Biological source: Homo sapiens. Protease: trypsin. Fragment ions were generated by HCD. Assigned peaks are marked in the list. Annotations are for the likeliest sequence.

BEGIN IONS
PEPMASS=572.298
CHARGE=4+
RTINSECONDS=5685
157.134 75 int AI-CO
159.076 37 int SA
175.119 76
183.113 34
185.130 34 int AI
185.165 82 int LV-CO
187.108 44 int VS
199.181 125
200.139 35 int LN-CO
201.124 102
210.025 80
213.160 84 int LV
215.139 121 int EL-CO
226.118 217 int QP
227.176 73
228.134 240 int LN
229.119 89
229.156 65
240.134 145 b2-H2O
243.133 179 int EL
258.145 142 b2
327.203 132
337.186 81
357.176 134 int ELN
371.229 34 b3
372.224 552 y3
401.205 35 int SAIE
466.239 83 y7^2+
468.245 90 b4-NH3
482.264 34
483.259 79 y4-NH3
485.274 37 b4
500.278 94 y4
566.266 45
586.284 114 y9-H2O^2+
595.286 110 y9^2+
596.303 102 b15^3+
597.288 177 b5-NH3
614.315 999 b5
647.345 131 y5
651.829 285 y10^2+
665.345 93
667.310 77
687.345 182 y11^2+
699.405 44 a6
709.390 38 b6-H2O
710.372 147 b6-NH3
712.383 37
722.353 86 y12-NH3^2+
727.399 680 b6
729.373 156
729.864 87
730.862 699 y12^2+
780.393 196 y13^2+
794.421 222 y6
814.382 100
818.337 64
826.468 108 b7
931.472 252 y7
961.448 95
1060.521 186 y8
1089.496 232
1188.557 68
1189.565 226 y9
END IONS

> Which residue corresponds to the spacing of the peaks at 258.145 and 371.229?
For a gap of 113.084, the match is leucine or isoleucine (L/I), with residue mass 113.084.

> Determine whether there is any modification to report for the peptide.
No, none.

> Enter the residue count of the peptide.
It contains 19 residues.

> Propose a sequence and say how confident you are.
KELNELVSAIEEHFFQPQK (99%)